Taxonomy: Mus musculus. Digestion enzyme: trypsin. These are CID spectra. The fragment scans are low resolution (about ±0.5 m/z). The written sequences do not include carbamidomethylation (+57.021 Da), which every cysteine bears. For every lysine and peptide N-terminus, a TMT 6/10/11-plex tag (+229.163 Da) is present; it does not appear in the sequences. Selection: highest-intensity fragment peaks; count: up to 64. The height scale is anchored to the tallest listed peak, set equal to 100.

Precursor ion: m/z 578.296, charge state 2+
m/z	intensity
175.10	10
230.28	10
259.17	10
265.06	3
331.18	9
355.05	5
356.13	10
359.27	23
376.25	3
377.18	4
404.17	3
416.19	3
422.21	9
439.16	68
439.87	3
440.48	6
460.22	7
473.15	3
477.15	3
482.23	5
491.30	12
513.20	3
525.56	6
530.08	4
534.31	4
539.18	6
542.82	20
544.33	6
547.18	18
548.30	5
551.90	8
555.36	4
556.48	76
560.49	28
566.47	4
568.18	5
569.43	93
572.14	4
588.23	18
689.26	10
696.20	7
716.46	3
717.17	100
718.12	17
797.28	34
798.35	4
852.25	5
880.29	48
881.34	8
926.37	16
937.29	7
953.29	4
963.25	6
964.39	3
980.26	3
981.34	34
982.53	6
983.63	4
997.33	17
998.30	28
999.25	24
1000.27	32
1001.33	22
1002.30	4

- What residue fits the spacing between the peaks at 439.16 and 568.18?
  Measured gap 129.02 versus residue mass 129.04: a match to glutamate (E).

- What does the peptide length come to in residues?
  7 residues long.

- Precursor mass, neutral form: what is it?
  1154.577 Da. Working: subtract the proton mass 1.00728 from the m/z, then multiply by 2.

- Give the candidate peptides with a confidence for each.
  ETQEYTR (0.99)

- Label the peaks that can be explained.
  717.17,b4
569.43,parent-H2O²⁺
439.16,y3
880.29,b5
981.34,b6
797.28,y6
359.27,b1
588.23,b3
718.12,b4 M+1
175.10,y1
689.26,a4
331.18,a1
422.21,y3-NH3
881.34,b5 M+1
460.22,b2
696.20,y5
982.53,b6 M+1
568.18,y4
798.35,y6 M+1

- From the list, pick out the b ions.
  b1, b2, b3, b4, b5 and b6.

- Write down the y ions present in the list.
  y1, y3, y4, y5 and y6.

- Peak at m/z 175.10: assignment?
  The m/z 175.10 peak is y1, meaning the last residue (R), charge 1+.

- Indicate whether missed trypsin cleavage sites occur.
  Missed cleavages: none.